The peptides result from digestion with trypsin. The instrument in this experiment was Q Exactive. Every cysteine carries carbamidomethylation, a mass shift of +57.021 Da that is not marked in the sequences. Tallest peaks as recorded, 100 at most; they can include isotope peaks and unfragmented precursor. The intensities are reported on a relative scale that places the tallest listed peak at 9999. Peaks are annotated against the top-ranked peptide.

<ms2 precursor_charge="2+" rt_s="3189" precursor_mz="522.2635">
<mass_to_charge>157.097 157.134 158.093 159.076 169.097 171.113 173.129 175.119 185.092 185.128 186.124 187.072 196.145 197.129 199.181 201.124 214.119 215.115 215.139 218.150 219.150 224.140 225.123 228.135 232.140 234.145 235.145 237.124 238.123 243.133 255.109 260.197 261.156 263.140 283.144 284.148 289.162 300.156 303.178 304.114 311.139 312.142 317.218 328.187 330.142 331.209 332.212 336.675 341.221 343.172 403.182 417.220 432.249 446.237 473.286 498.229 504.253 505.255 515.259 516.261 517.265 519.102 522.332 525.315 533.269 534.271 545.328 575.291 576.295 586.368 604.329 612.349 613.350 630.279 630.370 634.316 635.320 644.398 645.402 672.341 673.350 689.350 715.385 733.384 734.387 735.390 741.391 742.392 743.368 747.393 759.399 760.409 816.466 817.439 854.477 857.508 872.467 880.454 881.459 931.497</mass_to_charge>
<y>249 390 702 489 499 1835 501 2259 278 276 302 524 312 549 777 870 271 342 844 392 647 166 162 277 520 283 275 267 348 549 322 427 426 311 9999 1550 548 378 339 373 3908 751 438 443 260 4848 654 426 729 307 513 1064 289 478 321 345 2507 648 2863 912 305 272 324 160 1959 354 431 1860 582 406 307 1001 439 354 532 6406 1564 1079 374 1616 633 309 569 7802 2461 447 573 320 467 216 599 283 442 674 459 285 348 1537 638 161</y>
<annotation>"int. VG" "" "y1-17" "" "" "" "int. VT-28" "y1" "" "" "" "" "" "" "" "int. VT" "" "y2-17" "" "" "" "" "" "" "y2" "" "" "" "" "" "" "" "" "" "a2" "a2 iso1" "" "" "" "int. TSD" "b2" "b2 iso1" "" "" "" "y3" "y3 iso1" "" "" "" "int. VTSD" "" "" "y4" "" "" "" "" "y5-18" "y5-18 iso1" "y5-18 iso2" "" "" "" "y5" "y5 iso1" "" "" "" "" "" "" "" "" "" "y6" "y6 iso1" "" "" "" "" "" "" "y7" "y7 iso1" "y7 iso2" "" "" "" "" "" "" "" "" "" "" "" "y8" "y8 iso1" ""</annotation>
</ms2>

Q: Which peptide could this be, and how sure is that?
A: YFVTSDVGR
Confidence: 99%

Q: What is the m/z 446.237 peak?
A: At m/z 446.237 the ion is y4, which denotes the last 4 residues (DVGR), charge 1+.

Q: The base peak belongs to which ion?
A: The peak at m/z 283.144 is a2: the first 2 residues (YF), charge 1+, minus CO.

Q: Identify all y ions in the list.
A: y1, y2, y3, y4, y5, y6, y7 and y8.

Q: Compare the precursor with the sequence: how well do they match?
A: Against the calculated m/z of 522.2615, the error is +3.9 ppm.